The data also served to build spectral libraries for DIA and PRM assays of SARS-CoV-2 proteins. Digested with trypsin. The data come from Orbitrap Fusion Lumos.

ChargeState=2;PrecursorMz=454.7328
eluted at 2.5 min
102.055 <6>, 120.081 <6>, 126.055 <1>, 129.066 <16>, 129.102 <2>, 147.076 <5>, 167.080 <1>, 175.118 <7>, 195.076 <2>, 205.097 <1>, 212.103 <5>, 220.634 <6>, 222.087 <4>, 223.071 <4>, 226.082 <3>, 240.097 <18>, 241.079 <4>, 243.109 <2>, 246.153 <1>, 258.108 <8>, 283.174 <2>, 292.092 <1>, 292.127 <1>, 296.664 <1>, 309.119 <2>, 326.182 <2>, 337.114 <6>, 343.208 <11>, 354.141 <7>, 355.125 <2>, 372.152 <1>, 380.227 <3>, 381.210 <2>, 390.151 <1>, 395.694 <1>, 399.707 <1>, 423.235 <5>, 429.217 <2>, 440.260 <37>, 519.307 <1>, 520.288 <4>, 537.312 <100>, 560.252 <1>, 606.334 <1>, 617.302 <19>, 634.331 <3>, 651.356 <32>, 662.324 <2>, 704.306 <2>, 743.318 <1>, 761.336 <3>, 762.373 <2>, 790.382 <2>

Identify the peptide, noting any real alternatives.
1. EQNPPPAR, firm

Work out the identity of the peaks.
y(1) = 175.118; y(2) = 246.153; y(3) = 343.208; y(4) = 440.260; y(4)(2+) = 220.634; y(5) = 537.312; y(6) = 651.356; y(6)(2+) = 326.182; b(2) = 258.108; b(3) = 372.152; y(4)-NH3 = 423.235; y(5)-NH3 = 520.288; y(6)-NH3 = 634.331; b(2)-H2O = 240.097; b(2)-NH3 = 241.079; b(3)-H2O = 354.141; b(3)-NH3 = 355.125; a(1) = 102.055; NP internal = 212.103; QN internal = 243.109

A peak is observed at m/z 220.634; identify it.
The peak at m/z 220.634 comes from y(4)(2+), that is, the last 4 residues (PPAR), charge 2+.

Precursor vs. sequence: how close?
Theory gives m/z 454.7329; the error is then -0.1 ppm.